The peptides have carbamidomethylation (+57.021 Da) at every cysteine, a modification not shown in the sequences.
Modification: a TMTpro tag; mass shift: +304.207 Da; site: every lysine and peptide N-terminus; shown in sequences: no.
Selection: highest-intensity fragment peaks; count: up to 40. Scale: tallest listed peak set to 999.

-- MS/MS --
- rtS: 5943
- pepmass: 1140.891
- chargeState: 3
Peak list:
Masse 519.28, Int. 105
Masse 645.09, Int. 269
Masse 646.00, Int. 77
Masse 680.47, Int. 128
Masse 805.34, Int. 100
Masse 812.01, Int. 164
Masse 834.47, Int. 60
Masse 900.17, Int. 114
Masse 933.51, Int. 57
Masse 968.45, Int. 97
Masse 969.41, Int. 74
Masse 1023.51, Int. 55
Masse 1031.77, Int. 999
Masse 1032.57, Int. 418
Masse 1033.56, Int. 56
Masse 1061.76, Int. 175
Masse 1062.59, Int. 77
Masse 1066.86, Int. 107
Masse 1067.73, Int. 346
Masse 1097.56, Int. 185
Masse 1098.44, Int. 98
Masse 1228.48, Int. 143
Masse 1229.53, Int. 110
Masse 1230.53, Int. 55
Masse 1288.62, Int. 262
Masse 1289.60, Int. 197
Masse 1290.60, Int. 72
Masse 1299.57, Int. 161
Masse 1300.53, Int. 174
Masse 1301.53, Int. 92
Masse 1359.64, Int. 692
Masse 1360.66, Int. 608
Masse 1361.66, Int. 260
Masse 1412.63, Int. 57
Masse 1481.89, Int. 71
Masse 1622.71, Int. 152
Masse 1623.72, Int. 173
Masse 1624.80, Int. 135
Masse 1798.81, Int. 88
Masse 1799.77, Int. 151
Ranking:
  DVPEGMQNLAPNDLPLLAMEYCQGGDLR (0.90)
PTMs: only the fixed ones; Theoretical neutral mass: 3419.6484 Da; Matched intensity: 67%; Cleavages seen: 11 of 27; Source protein: Inhibitor of nuclear factor kappa-B kinase subunit beta (IKBKB, O14920); Residues whose order the peaks leave open: D1-V2, P3-M6, Q7-L9, P11-L14, P15-L16, M19-E20, C22-L27
Fragment ions: [(805.34, "y7+"), (968.45, "y8+"), (1228.48, "y10+"), (1299.57, "y11+"), (1412.63, "y12+"), (1622.71, "y14+"), (812.01, "y14++"), (1031.77, "y18++"), (1066.86, "y19++"), (519.28, "b2+"), (933.51, "b6+"), (1288.62, "b9+"), (1359.64, "b10+"), (680.47, "b10++"), (1798.81, "b14+"), (900.17, "b14++"), (1061.76, "b17++"), (1623.72, "b27++"), (1097.56, "y9+ or b18++"), (969.41, "y8+ iso1"), (1229.53, "y10+ iso1"), (1289.60, "b9+ iso1"), (1360.66, "b10+ iso1")]

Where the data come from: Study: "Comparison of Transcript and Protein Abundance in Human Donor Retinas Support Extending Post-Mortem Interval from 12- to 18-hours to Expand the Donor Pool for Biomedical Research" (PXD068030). Sample origin: Homo sapiens. Experimental condition: material: retina (macular punch inferior to fovea); mixed in multiplex: post-mortem interval 12 h and 18 h, 7 donors; fraction: high pH fraction 24% acetonitrile. The protease used was trypsin. Tandem mass spectra were obtained on Orbitrap Eclipse by means of CID fragmentation. Fragment masses are of low resolution, good to about 0.5 m/z.